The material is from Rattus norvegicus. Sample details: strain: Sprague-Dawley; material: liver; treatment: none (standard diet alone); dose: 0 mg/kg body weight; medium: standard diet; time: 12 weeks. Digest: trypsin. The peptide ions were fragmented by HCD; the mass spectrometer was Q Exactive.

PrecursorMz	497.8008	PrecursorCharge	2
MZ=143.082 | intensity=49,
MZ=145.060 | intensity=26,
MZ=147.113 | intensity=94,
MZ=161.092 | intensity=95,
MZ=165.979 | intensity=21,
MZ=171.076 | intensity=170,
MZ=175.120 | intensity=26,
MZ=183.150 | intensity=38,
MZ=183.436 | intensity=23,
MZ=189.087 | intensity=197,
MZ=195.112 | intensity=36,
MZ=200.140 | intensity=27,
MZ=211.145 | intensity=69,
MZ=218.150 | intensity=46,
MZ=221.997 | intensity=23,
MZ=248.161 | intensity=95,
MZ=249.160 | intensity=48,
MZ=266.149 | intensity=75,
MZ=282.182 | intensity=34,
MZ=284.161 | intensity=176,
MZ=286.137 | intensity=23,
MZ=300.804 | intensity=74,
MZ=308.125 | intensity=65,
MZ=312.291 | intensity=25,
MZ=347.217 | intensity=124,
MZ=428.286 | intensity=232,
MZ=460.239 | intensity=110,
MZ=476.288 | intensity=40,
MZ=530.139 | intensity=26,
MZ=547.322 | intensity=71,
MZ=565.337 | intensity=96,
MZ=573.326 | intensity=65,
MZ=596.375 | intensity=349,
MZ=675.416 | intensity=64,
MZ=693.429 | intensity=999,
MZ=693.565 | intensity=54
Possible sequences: {"STIPPAPLAK": 0.99}
Chemical formula: C46H79N11O13
Taxon: Rattus norvegicus
Cleavage: one end was not made by the enzyme
Order taken from the database: S1-T2, P5-A6, P7-L8
What each peak is:
- 147.113: y1
- 161.092: a2
- 171.076: b2-H2O
- 183.150: internal-IP-CO
- 189.087: b2
- 195.112: internal-PP
- 200.140: y2-H2O
- 211.145: internal-IP
- 218.150: y2
- 266.149: internal-PPA
- 282.182: internal-APL
- 284.161: b3-H2O
- 347.217: y7^2+
- 428.286: y4
- 476.288: internal-PPAPL
- 547.322: internal-PPAPLA
- 596.375: y6
- 693.429: y7